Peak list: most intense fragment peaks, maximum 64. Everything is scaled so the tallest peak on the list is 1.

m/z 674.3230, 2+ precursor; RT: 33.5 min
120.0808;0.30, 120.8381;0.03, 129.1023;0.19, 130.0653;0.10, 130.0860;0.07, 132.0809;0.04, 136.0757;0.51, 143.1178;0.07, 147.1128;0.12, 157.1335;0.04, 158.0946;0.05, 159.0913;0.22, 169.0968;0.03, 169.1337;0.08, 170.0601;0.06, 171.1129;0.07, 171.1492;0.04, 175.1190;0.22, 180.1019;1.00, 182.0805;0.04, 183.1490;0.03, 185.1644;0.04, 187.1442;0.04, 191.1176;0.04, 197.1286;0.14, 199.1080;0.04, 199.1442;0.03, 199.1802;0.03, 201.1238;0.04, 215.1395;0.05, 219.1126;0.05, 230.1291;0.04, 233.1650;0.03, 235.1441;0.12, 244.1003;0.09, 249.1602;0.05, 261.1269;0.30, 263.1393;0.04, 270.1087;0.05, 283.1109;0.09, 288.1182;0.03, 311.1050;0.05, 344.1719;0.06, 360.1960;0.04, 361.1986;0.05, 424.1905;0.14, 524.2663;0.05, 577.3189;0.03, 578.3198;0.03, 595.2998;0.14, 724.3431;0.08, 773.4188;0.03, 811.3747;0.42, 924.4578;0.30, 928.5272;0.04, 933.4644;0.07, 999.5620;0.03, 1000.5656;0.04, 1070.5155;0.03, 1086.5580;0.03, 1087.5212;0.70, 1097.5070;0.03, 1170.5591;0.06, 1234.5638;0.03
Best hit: IM(+15.99)YLSEAYWR
Assignment confidence: very high, 99%
Runners-up: n/a
Chemical formula: C63H90N14O17S | Monoisotopic mass: 1346.6329 Da | Bond coverage: 9 of 9 | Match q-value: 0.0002 | Source protein: Sulfide:quinone oxidoreductase, mitochondrial (SQOR, A0A8V0YSC1) | Residues: 208-217 | Observed mass: 1346.631 Da | Residues the ladder does not order: none
Assignments:
120.0808;0.30 unknown, 120.8381;0.03 unknown, 129.1023;0.19 unknown, 130.0653;0.10 unknown, 130.0860;0.07 unknown, 132.0809;0.04 unknown, 136.0757;0.51 imm. Y, 143.1178;0.07 unknown, 147.1128;0.12 unknown, 157.1335;0.04 unknown, 158.0946;0.05 y1-NH3, 159.0913;0.22 imm. W, 169.0968;0.03 unknown, 169.1337;0.08 unknown, 170.0601;0.06 unknown, 171.1129;0.07 unknown, 171.1492;0.04 unknown, 175.1190;0.22 y1, 180.1019;1.00 unknown, 182.0805;0.04 unknown, 183.1490;0.03 unknown, 185.1644;0.04 unknown, 187.1442;0.04 unknown, 191.1176;0.04 unknown, 197.1286;0.14 b2-CH4SO, 199.1080;0.04 unknown, 199.1442;0.03 unknown, 199.1802;0.03 unknown, 201.1238;0.04 int(LS), 215.1395;0.05 unknown, 219.1126;0.05 unknown, 230.1291;0.04 unknown, 233.1650;0.03 unknown, 235.1441;0.12 unknown, 244.1003;0.09 unknown, 249.1602;0.05 unknown, 261.1269;0.30 b2, 263.1393;0.04 unknown, 270.1087;0.05 int(SEA-H2O), 283.1109;0.09 int(M(+15.99)Y-CO), 288.1182;0.03 int(SEA), 311.1050;0.05 int(M(+15.99)Y), 344.1719;0.06 y2-NH3, 360.1960;0.04 unknown, 361.1986;0.05 y2, 424.1905;0.14 b3, 524.2663;0.05 y3, 577.3189;0.03 unknown, 578.3198;0.03 unknown, 595.2998;0.14 y4, 724.3431;0.08 y5, 773.4188;0.03 unknown, 811.3747;0.42 y6, 924.4578;0.30 y7, 928.5272;0.04 unknown, 933.4644;0.07 unknown, 999.5620;0.03 unknown, 1000.5656;0.04 unknown, 1070.5155;0.03 unknown, 1086.5580;0.03 unknown, 1087.5212;0.70 y8, 1097.5070;0.03 unknown, 1170.5591;0.06 y9-CH4SO, 1234.5638;0.03 y9

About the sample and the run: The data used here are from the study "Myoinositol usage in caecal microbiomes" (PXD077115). The specimen is from Gallus gallus. Experimental condition: material: enrichment culture cell pellet from caecal digesta; treatment: 13C-labelled myo-inositol, 1 mM; dose: 1 mM; time: 8 hour incubation; medium: anaerobic minimal medium, 39 °C. Protease for the digest: trypsin. The instrument in this experiment was Q Exactive HF; ions were fragmented by HCD.